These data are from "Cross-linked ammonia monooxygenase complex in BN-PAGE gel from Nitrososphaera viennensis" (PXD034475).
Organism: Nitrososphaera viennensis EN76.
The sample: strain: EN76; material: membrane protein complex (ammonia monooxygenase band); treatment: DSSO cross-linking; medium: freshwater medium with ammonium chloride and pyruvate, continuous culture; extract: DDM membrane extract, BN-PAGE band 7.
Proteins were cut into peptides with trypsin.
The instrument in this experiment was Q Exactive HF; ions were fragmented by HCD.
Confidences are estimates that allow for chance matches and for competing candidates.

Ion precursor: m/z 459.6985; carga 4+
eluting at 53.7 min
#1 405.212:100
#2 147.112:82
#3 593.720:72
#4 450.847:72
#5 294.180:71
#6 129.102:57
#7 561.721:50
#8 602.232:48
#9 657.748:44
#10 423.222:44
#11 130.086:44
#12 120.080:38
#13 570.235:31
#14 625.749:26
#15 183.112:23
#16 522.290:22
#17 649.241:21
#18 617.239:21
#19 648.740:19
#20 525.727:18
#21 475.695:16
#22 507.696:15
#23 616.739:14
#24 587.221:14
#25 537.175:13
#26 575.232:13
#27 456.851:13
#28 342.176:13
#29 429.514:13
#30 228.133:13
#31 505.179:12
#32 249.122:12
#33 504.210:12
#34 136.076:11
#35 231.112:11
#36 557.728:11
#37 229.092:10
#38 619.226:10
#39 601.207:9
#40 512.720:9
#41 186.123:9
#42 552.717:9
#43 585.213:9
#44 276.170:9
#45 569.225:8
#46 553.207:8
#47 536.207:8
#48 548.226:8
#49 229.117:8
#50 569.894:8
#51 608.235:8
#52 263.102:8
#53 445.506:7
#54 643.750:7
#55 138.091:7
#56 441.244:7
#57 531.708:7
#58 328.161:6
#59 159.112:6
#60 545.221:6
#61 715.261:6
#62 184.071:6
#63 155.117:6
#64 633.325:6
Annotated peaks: 120.080 -> imm(F) | 129.102 -> y1-H2O | 130.086 -> y1-NH3 | 147.112 -> y1 | 228.133 -> b2 | 276.170 -> y2-H2O | 294.180 -> y2 | 328.161 -> NNV internal | 342.176 -> b3 | 405.212 -> y3-H2O | 423.222 -> y3 | 441.244 -> b4 | 522.290 -> y4 | 531.708 -> y9^2 | 616.739 -> y11-CH4SO^2 | 633.325 -> y5-NH3 | 648.740 -> y11^2 | 649.241 -> y11^2 iso1
ID: INNVVSM[+15.9949]SDGDQVEFK and a calcium ion in place of two protons (+37.947 Da), position not fixed by the fragments
Chance of being right: 0.90
Also possible: none
Neutral mass: 1834.765 Da